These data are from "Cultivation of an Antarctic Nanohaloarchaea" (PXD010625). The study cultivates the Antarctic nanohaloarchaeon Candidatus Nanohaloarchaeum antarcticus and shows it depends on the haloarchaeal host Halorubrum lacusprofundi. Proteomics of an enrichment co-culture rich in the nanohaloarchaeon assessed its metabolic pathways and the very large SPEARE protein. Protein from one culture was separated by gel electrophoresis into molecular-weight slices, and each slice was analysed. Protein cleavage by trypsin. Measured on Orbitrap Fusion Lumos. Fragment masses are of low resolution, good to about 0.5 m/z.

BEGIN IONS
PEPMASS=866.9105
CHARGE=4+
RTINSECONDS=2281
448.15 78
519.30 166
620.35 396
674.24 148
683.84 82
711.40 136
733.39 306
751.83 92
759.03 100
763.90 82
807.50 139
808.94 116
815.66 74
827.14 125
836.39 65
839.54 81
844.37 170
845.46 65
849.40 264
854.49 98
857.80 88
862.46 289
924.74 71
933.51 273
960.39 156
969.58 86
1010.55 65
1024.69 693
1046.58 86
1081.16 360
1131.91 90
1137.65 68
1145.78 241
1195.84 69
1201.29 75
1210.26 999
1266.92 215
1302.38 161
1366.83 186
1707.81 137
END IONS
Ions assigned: 1210.26 = b23++; 1024.69 = b20++; 620.35 = y6; 1081.16 = b21++; 733.39 = y7; 862.46 = y8; 933.51 = y9; 1145.78 = b22++; 1266.92 = b24++; 1366.83 = b26++; 844.37 = y8-H2O; 519.30 = y5; 1302.38 = b25++; 960.39 = b19++; 1707.81 = b17; 854.49 = b17++; 1131.91 = y32+++; 1046.58 = y10; 969.58 = b10; 448.15 = y4; 1201.29 = b23-H2O++
Call: AGADAVSFHINVGSDHEPDQIEELAELTADASR
Confidence: 90%
Also possible: none in contention
Chemical formula: C146H226N42O56 | Calculated mass: 3463.6128 Da | Intensity explained: 73% | Measured neutral mass: 3463.613 Da | Order taken from the database: G2-I10, N11-E17, P18-D19, D30-R33